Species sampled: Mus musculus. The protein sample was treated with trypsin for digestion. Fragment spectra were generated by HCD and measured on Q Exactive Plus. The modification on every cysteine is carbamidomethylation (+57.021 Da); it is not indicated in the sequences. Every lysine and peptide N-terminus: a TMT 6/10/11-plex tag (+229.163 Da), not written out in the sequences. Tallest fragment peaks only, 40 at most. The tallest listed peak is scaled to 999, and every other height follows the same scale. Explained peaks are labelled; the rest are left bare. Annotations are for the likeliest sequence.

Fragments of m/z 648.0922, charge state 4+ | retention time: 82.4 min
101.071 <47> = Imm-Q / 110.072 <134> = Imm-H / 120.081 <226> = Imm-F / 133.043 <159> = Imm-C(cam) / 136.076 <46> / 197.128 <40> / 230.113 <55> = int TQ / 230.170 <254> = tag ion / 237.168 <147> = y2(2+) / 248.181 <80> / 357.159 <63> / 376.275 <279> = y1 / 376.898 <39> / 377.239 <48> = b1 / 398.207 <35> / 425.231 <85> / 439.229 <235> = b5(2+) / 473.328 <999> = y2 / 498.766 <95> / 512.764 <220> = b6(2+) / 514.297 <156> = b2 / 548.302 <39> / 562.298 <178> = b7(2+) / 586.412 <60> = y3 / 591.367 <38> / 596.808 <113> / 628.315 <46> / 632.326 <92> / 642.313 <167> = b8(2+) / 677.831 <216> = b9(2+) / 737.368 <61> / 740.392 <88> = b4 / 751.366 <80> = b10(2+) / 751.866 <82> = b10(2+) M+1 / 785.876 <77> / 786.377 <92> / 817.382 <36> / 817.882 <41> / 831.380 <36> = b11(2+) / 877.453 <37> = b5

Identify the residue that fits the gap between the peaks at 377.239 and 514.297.
A difference of 137.058 is observed; it matches histidine (H), residue mass 137.059.

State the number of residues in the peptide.
17 residues long.

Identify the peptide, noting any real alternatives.
FHPEHFVCAFCLTQLPK [secure, 99%]

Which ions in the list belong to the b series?
b1, b2, b4, b5, b6, b7, b8, b9, b10 and b11.

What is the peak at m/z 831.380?
m/z 831.380 represents b11(2+), namely the first 11 residues (FHPEHFVCAFC), charge 2+.